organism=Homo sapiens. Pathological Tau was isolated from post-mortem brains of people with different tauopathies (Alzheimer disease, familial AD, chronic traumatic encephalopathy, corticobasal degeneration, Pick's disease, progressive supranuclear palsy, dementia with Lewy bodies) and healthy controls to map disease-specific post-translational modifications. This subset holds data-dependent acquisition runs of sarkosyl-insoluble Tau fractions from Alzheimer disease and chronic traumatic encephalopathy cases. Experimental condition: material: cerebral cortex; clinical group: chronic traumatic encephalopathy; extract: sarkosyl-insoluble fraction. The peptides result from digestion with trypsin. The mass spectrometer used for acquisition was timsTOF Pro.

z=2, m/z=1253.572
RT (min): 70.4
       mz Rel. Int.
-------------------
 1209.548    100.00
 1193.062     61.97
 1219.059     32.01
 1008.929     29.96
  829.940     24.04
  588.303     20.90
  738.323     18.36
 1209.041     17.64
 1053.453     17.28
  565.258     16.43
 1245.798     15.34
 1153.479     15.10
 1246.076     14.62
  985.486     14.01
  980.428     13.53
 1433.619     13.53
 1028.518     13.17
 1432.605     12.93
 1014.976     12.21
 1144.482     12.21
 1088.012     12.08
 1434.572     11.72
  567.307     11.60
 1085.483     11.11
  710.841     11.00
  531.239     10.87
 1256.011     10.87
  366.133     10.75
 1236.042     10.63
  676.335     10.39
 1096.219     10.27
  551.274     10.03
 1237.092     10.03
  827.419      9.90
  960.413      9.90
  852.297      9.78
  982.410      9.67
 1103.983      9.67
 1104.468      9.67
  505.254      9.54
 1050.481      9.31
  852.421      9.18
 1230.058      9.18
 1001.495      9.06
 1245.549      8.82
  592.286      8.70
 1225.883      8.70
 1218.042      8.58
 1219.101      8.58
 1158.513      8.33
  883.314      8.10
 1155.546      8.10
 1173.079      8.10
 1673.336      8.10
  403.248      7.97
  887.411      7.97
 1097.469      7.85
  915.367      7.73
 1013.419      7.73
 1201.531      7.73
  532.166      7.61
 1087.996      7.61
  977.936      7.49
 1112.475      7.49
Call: LVTSP(ox)C(pam)C(pam)IVTSTYGWTANM(ox)ER
Posterior probability: 30%
Runners-up: LVTSP(ox)C(pam)C(pam)IVTSTYGW(ox)TANMER, probability 5%
The fragments leave the site open.
Fragment assignments for the first candidate:
- y8, 980.428
- y12, 1432.605
- y17^2, 1053.453
- y12 isotope, 1433.619